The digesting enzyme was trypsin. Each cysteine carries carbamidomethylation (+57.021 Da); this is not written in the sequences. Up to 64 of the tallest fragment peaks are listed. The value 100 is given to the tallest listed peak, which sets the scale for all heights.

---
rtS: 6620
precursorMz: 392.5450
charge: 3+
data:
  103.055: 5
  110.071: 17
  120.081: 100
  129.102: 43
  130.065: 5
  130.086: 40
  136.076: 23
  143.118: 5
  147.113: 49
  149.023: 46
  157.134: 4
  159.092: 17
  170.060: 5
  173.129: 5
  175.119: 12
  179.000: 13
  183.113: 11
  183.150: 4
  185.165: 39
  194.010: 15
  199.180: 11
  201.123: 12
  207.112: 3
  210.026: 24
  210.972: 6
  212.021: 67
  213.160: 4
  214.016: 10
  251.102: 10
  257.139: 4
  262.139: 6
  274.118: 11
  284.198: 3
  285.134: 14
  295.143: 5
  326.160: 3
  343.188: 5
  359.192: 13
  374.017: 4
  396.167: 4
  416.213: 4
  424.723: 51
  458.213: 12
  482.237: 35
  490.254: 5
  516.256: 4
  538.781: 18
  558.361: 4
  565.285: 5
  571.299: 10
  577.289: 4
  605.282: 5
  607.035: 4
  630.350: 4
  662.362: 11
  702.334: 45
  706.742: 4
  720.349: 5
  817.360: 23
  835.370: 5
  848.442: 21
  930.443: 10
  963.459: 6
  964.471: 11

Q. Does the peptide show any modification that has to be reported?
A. No modification to report.

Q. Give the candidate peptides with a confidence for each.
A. VLDWRFPDK (almost certain)

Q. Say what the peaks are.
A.
120.081  immonium F
129.102  y1-H2O
130.086  y1-NH3
147.113  y1
159.092  immonium W
185.165  a2
213.160  b2
262.139  y2
343.188  internal WR
359.192  y3
416.213  y6-NH3²⁺
424.723  y6²⁺
458.213  internal DWR
482.237  y7²⁺
490.254  internal WRF
516.256  internal RFPD
538.781  y8²⁺
571.299  internal LDWR
605.282  internal DWRF
662.362  y5
848.442  y6
963.459  y7

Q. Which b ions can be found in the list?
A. b2.

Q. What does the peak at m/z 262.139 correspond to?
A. m/z 262.139 is assigned as y2, that is, the last 2 residues (DK), charge 1+.

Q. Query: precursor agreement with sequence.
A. Expected m/z 392.5451; deviation -0.3 ppm.

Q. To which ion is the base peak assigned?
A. It is immonium F at m/z 120.081: the immonium ion of phenylalanine.